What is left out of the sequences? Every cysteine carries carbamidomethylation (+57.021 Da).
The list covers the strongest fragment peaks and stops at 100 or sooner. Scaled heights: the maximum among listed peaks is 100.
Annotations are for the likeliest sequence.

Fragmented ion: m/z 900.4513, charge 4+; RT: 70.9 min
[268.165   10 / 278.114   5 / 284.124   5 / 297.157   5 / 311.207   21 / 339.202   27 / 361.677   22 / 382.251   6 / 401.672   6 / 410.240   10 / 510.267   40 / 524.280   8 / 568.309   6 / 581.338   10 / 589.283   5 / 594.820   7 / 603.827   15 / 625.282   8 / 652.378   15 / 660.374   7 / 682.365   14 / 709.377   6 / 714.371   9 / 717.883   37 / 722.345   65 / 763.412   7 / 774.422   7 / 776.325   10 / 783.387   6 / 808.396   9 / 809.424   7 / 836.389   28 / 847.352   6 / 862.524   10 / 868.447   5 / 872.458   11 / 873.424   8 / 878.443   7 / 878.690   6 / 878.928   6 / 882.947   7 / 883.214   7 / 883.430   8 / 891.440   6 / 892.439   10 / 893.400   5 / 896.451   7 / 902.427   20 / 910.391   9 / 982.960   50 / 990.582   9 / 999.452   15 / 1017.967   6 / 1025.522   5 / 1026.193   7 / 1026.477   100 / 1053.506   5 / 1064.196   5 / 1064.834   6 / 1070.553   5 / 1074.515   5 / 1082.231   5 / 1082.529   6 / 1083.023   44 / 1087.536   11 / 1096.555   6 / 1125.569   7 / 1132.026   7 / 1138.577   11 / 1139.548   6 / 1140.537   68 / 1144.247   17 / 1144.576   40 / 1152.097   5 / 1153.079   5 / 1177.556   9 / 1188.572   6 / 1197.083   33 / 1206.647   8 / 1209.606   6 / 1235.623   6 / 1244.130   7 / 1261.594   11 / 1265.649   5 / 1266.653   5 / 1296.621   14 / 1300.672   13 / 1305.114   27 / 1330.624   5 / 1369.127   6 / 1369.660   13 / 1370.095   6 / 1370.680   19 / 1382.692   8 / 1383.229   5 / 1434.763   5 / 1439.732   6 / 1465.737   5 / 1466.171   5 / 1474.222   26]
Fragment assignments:
510.267,y4
722.345,y6
361.677,y6^2+
836.389,y7
999.452,y8
1296.621,y11
808.396,y13^2+
982.960,y16^2+
1026.477,y17^2+
1083.023,y18^2+
1140.537,y19^2+
1197.083,y20^2+
1261.594,y21^2+
1305.114,y22^2+
1369.127,y23^2+
1474.222,y25^2+
1087.536,y28^3+
1144.247,y30^3+
339.202,b4
410.240,b5
524.280,b6
652.378,b7
862.524,b9
990.582,b10
1206.647,b12
603.827,b12^2+
660.374,b13^2+
1434.763,b14
717.883,b14^2+
774.422,b15^2+
1070.553,b20^2+
1152.097,b21^2+
1244.130,b23^2+
1300.672,b24^2+
1017.967,y17-NH3^2+
1074.515,y18-NH3^2+
1132.026,y19-NH3^2+
1188.572,y20-NH3^2+
594.820,b12-H2O^2+
709.377,b14-NH3^2+
809.424,b16-NH3^2+
1235.623,b23-NH3^2+
311.207,a4
268.165,internal-PGL
278.114,internal-YN
284.124,internal-PDA
581.338,internal-PGLANK
1144.576,y30^3+ isotope
Candidate peptides:
1. APGLANKPIQSELDLSYGERYPSLYNPDAYTR: 98%
Modified residues: none | Molecular formula: C161H244N42O52 | Theoretical neutral mass: 3597.7740 Da | Share of listed intensity explained: 71% | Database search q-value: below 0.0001 | From protein: Glucose-6-phosphate 1-dehydrogenase (G6PDH, D7FLD0) | Residues: 420-451 | Protein's organism: Ectocarpus siliculosus | Observed mass: 3597.776 Da | Order not fixed by the main ion series: A1-P2, G3-L4, P8-I9, Y17-E19, P22-S23, P27-D28, A29-R32

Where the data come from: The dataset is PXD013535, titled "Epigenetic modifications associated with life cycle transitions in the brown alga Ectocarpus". organism=Ectocarpus siliculosus. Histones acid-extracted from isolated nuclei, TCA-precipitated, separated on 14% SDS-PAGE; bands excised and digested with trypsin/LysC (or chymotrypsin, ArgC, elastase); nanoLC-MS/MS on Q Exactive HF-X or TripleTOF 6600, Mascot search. Conditions of this sample: strain: Ec32; material: histones from isolated nuclei; extract: acid-extracted histones, SDS-PAGE gel band, protease digest. Digestion: trypsin. Spectra from Q Exactive HF-X, fragmentation method HCD.